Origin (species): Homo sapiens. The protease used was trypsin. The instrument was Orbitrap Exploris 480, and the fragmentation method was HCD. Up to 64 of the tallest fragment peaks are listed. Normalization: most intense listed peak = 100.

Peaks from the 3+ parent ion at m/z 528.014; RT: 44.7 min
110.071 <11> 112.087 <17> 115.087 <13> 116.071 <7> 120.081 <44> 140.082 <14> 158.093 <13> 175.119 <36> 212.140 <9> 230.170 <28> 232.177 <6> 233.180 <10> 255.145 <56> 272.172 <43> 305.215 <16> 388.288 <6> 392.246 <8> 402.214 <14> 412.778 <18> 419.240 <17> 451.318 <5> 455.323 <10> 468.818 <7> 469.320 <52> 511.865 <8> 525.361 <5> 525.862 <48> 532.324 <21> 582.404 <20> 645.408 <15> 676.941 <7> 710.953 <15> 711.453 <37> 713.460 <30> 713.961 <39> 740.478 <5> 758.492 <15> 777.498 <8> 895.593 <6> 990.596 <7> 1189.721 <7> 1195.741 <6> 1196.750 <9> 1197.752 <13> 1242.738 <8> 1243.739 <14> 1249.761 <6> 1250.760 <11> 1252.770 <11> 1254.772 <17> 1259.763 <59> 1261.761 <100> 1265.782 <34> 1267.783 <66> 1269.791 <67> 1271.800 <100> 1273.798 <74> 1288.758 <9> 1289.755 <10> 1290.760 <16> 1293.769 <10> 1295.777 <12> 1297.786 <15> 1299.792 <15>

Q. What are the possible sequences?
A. (tmtpro)-SK(tmtpro)LILFPR - high, 99%

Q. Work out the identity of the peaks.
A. 112.087 (immonium R-NH3), 120.081 (immonium F), 158.093 (y1-NH3), 175.119 (y1), 255.145 (y2-NH3), 272.172 (y2), 305.215 (whole tag), 392.246 (b1), 402.214 (y3-NH3), 412.778 (b2²⁺), 419.240 (y3), 469.320 (b3²⁺), 525.862 (b4²⁺), 532.324 (y4), 582.404 (b5²⁺), 645.408 (y5), 758.492 (y6)

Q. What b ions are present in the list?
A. b1, b2, b3, b4 and b5.

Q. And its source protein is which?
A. Large ribosomal subunit protein eL13 (RPL13, P26373), residues 122 to 129.

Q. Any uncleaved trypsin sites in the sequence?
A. 1, on the C-terminal side of K2.